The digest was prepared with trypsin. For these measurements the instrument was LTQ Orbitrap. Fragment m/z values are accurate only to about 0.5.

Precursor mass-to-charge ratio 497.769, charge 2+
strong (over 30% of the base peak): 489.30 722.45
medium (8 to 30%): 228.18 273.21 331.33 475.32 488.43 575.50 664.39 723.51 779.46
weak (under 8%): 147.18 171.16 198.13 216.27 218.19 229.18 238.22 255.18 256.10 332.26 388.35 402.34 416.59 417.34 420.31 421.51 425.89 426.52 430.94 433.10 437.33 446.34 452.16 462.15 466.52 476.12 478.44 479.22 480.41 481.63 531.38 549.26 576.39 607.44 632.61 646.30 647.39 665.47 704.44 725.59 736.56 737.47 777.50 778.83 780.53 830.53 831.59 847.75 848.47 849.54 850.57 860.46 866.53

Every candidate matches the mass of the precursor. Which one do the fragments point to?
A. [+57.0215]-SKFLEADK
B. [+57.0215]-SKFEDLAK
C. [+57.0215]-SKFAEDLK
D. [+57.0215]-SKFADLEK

Answer: B

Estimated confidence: highly likely, 85%
Ions assigned:
* 147.18 = y1
* 218.19 = y2
* 255.18 = b2-H2O
* 256.10 = b2-NH3
* 273.21 = b2
* 331.33 = y3
* 402.34 = b3-H2O
* 420.31 = b3
* 421.51 = b3 13C
* 425.89 = y7 2+
* 446.34 = y4
* 575.50 = y5
* 576.39 = y5 13C
* 664.39 = b5
* 665.47 = b5 13C
* 722.45 = y6
* 723.51 = y6 13C
* 777.50 = b6
* 848.47 = b7
* 849.54 = b7 13C